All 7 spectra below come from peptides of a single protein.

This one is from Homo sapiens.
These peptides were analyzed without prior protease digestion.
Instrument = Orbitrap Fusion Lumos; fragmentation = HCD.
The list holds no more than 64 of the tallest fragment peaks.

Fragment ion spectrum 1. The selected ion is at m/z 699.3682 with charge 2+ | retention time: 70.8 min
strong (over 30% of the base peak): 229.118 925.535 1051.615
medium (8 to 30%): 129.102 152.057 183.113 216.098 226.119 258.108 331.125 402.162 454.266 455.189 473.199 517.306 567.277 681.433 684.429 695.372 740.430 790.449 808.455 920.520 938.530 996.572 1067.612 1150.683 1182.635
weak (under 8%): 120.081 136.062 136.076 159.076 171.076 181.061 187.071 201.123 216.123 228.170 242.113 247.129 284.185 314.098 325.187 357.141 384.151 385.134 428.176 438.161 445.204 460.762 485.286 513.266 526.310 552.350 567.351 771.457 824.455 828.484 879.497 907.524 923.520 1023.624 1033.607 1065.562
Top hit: SQDAAPGSPLDKLV
ID confidence: high, 99%
Assignments: y6+ 684.429 | y7+ 771.457 | y8+ 828.484 | y9+ 925.535 | y10+ 996.572 | y11+ 1067.612 | y12+ 1182.635 | b2+ 216.098 | b3+ 331.125 | b4+ 402.162 | b5+ 473.199 | y9-H2O+ 907.524 | y9-H2O++ 454.266 | b3-NH3+ 314.098 | b4-H2O+ 384.151 | b4-NH3+ 385.134 | b5-H2O+ 455.189 | a5+ 445.204 | APG internal 226.119 | PGS internal 242.113 | DAA internal 258.108 | PGSPLD internal 567.277 | PLDKL internal 567.351
Likely co-fragmented peptide: KVPQVSTPTLVEV (2+), giving b2+ 228.170 | y2+ 247.129 | b5+ 552.350 | b7+ 740.430 | b9+ 938.530 | b10+ 1051.615 | b11+ 1150.683

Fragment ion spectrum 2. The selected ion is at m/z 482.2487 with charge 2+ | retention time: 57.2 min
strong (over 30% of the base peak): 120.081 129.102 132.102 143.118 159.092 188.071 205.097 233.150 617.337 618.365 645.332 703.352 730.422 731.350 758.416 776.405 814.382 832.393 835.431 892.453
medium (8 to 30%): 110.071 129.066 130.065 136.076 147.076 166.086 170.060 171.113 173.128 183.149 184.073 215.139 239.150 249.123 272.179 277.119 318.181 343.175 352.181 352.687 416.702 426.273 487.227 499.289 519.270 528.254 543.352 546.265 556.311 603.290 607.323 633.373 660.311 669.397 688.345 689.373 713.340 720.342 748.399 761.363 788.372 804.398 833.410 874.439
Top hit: AGSDRPFTL
ID confidence: high, 99%
Assignments: y1+ 132.102 | y2+ 233.150 | y5+ 633.373 | y6+ 748.399 | y7+ 835.431 | y8+ 892.453 | b2+ 129.066 | b5+ 487.227 | b7+ 731.350 | b8+ 832.393 | b8++ 416.702 | y2-H2O+ 215.139 | y8-H2O+ 874.439 | b7-H2O+ 713.340 | b8-H2O+ 814.382 | a7+ 703.352 | a8+ 804.398 | immonium F 120.081

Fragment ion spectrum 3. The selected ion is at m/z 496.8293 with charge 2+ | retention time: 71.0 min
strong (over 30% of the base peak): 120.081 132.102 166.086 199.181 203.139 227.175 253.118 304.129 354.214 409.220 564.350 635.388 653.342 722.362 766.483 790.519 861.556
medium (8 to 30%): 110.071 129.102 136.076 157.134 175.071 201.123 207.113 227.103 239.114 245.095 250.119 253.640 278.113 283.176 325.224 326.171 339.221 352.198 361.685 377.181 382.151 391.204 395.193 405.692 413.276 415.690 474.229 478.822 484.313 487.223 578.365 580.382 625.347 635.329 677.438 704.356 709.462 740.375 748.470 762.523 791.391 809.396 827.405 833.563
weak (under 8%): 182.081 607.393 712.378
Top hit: LIGPKAPLAL
ID confidence: high, 99%
Assignments: y1+ 132.102 | y2+ 203.139 | y4+ 413.276 | y5+ 484.313 | y7+ 709.462 | y8+ 766.483 | b2+ 227.175 | b6+ 580.382 | b7+ 677.438 | b7++ 339.221 | b8+ 790.519 | b9+ 861.556 | a2+ 199.181 | a8+ 762.523 | a9+ 833.563 | GPK internal 283.176 | GPKA internal 354.214 | PKAPLA internal 578.365
Likely co-fragmented peptide: HTIGPFSSF (2+), giving y1+ 166.086 | b2+ 239.114 | y2+ 253.118 | b3+ 352.198 | b4+ 409.220 | b6+ 653.342 | b7+ 740.375 | b8+ 827.405

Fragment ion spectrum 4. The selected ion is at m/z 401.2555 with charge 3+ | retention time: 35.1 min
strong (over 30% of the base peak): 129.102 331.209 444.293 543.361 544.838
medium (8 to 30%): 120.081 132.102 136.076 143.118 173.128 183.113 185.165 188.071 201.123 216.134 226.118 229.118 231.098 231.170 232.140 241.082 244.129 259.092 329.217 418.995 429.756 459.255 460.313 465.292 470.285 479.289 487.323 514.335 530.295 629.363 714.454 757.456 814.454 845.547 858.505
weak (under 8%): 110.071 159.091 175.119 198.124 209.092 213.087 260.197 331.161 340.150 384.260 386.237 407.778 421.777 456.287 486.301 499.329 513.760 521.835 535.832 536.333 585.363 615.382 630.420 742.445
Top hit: IDKSKAVKTVL
ID confidence: high, 99%
Assignments: y1+ 132.102 | y2+ 231.170 | y4+ 460.313 | y6+ 630.420 | y8+ 845.547 | y9++ 487.323 | y10++ 544.838 | b2+ 229.118 | b7+ 742.445 | b9++ 486.301 | b10++ 535.832 | a2+ 201.123 | a3+ 329.217 | a7+ 714.454 | DKS internal 331.161 | SKAV internal 386.237 | DKSK internal 459.255 | b10++ isotope 536.333

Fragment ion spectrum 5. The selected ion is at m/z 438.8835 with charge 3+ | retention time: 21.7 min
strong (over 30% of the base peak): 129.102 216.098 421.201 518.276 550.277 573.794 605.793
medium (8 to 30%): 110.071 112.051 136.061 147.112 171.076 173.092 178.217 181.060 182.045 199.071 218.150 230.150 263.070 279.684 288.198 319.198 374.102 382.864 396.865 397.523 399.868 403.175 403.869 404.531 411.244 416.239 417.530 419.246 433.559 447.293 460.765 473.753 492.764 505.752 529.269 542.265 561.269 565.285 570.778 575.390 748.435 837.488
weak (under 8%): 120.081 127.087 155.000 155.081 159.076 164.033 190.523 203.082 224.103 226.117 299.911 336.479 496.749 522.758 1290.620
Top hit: SQDM(+15.99)FDKKTKA
ID confidence: high, 99%
Assignments: y2+ 218.150 | y3+ 319.198 | y4+ 447.293 | y5+ 575.390 | y5++ 288.198 | y7+ 837.488 | y7++ 419.246 | y8++ 492.764 | y9++ 550.277 | b2+ 216.098 | y5-NH3++ 279.684 | y8-CH4SO++ 460.765 | y9-CH4SO++ 518.276 | y10-NH3++ 605.793 | b2-NH3+ 199.071 | immonium F 120.081

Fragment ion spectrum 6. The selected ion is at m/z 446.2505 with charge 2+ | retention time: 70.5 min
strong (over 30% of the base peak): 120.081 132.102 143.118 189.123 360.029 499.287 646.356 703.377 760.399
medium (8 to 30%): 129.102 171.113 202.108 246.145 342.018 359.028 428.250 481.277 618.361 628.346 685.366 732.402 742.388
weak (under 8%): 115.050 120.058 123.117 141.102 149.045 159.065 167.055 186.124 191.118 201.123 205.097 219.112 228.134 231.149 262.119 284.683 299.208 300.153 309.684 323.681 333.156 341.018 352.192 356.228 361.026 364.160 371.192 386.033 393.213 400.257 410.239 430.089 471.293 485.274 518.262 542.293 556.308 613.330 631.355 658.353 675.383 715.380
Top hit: KGLEAFGGL
ID confidence: high, 99%
Assignments: y1+ 132.102 | y2+ 189.123 | y3+ 246.145 | y4+ 393.213 | b2+ 186.124 | b3+ 299.208 | b4+ 428.250 | b5+ 499.287 | b6+ 646.356 | b6++ 323.681 | b7+ 703.377 | b7++ 352.192 | b8+ 760.399 | y2-H2O+ 171.113 | y3-H2O+ 228.134 | b4-H2O+ 410.239 | b5-H2O+ 481.277 | b6-H2O+ 628.346 | b7-H2O+ 685.366 | b8-H2O+ 742.388 | a4+ 400.257 | a5+ 471.293 | a6+ 618.361 | a7+ 675.383 | a8+ 732.402 | GG internal 115.050 | AF-CO internal 191.118 | FG internal 205.097 | AF internal 219.112 | FGG internal 262.119 | GLE internal 300.153 | AFGG internal 333.156 | GLEA internal 371.192 | immonium F 120.081

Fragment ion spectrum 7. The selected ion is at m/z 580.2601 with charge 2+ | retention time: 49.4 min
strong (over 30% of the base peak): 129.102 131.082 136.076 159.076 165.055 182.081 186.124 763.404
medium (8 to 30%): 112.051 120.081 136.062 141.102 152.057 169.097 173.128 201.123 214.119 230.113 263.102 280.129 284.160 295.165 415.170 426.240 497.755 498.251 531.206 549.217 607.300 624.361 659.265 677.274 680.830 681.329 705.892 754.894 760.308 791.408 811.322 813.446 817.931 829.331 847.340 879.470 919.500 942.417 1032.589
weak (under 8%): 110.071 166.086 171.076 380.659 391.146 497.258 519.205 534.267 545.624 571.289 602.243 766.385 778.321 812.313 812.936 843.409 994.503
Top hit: SASSDTQTSLY
ID confidence: high, 99%
Assignments: y1+ 182.081 | y2+ 295.165 | b2+ 159.076 | b6+ 549.217 | b7+ 677.274 | b8+ 778.321 | b6-H2O+ 531.206 | b7-H2O+ 659.265 | b8-H2O+ 760.308 | b9-H2O+ 847.340 | a2+ 131.082 | SSDT internal 391.146 | immonium Y 136.076

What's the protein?
Hydroxymethylglutaryl-CoA synthase, mitochondrial (HMGCS2, P54868).

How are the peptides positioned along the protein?
IDKSKAVKTVL (135-145), LIGPKAPLAL (217-226), AGSDRPFTL (284-292), SASSDTQTSLY (322-332), KGLEAFGGL (333-341), SQDMFDKKTKA (360-370), SQDAAPGSPLDKLV (426-439).

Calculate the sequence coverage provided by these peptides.
15%, that is 75 of 508 residues.